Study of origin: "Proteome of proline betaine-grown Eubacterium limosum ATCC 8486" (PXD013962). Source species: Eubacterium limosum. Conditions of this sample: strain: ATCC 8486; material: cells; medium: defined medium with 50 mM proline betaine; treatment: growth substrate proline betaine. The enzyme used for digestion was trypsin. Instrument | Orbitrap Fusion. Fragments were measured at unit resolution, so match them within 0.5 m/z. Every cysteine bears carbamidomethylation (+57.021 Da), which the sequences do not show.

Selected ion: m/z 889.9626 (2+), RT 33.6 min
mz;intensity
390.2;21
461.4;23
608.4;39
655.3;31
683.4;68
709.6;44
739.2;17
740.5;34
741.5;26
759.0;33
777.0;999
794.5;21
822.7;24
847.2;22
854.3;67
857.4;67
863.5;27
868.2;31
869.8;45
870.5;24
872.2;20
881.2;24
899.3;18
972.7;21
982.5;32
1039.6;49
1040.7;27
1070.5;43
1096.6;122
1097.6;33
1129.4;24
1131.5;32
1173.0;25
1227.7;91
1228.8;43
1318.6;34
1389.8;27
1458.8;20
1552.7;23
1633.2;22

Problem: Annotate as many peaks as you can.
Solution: y4 390.2, y5 461.4, y6 608.4, y7 709.6, y9 982.5, y10 1039.6, y11 1096.6, y12 1227.7, y15 1552.7, y15 2+ 777.0, b6 683.4, b7 740.5, b10 1070.5, b12 1318.6, b13 1389.8, b14-H2O 1458.8, precursor-H2O 2+ 881.2, y10 M+1 1040.7, y11 M+1 1097.6, y12 M+1 1228.8

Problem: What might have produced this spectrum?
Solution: {"ILPEVMGGCLTFASGVK": "99%"}

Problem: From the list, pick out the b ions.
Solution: b6, b7, b10, b12 and b13.

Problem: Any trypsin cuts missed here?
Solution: No site was missed.